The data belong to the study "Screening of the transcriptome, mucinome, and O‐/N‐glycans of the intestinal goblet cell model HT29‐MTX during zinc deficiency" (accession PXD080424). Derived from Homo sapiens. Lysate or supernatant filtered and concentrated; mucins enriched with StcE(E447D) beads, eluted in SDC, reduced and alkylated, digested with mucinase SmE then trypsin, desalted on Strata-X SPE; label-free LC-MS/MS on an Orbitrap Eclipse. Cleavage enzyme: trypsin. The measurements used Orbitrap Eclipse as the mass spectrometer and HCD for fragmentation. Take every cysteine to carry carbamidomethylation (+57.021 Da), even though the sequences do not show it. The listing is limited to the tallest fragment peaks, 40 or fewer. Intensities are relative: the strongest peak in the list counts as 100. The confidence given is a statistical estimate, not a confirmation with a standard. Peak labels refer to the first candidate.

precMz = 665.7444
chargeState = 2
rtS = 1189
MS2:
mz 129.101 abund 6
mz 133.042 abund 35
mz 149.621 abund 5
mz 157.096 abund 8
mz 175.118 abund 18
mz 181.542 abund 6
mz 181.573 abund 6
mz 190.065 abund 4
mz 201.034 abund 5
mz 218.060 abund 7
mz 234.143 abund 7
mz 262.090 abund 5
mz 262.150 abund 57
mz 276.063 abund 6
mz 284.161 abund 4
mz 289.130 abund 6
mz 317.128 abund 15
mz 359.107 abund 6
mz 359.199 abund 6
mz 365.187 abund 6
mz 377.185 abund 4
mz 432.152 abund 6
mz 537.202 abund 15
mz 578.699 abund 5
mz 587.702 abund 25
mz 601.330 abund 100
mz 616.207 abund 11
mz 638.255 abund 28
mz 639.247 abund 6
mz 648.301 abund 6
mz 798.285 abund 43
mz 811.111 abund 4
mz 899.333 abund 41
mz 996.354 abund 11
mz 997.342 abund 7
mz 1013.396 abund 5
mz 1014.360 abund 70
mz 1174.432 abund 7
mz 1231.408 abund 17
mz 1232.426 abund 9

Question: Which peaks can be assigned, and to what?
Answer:
175.12	y1 +R
262.15	y2 +S
537.20	y4 +CD
638.26	y5 +T
798.29	y6 +C
899.33	y7 +T
1014.36	y8 +N[+0.9840]
587.70	y9 2+ +C
1231.41	y10 +G
616.21	y10 2+
157.10	b2 +VG
317.13	b3 +C
432.15	b4 +N[+0.9840]
996.35	y8-H2O
997.34	y8-NH3
578.70	y9-H2O 2+
129.10	a2
289.13	a3
190.07	int GC-CO
218.06	int GC
276.06	int CN[+0.9840]
133.04	C(cam) immonium

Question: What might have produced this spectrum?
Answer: VGCN[+0.9840]TCTCDSR
How sure: 99%

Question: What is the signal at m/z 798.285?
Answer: m/z: 798.285 | Ion: y6 | Description: the last 6 residues (CTCDSR), charge 1+

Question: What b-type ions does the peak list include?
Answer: b2, b3 and b4.

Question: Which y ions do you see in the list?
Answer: y1, y2, y4, y5, y6, y7, y8, y9 and y10.

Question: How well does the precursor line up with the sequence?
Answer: The error is -0.4 ppm, given a calculated m/z of 665.7447.